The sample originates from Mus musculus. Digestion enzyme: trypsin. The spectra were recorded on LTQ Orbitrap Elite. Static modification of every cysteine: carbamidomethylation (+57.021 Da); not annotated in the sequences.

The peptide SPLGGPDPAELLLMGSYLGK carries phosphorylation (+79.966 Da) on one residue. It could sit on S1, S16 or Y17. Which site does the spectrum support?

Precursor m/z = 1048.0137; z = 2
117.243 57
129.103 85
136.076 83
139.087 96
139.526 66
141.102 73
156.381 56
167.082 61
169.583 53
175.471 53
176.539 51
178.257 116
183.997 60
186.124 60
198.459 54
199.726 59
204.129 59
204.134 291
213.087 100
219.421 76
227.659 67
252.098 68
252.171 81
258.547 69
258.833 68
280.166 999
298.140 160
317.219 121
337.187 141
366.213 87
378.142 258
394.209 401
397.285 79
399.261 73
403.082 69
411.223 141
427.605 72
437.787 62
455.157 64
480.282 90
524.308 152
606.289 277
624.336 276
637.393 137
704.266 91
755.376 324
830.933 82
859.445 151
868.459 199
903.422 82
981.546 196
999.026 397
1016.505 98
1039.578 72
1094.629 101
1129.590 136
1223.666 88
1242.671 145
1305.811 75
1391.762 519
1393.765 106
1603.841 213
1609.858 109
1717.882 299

The site of modification is S1; the peptide is S[Phospho]PLGGPDPAELLLMGSYLGK. The ion evidence from y7 at 755.376, y13 at 1391.762 and y17 at 1717.882 matches a modified S1 and not a modification on S16. A fit to y7 at 755.376, y13 at 1391.762 and y17 at 1717.882 is obtained with S1 and not with Y17.

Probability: 0.99
Matched peaks: y2 = 204.134 | y3 = 317.219 | y4 = 480.282 | y6 = 624.336 | y7 = 755.376 | y8 = 868.459 | y9 = 981.546 | y10 = 1094.629 | y11 = 1223.666 | y13 = 1391.762 | y15 = 1603.841 | y16(2+) = 830.933 | y17 = 1717.882 | y17(2+) = 859.445 | b3 = 378.142 | b7 = 704.266 | y1-18 = 129.103 | y2-18 = 186.124 | b2-98 = 167.082 | b3-98 = 280.166 | b4-98 = 337.187 | b5-98 = 394.209 | b7-98 = 606.289 | b10-98 = 903.422 | b11-98 = 1016.505 | b12-98 = 1129.590 | b13-98 = 1242.671 | prec-98(2+) = 999.026 | int PD = 213.087 | int PAE = 298.140 | int PAEL = 411.223 | int PAELL = 524.308 | int PAELLL = 637.393 | Y immonium = 136.076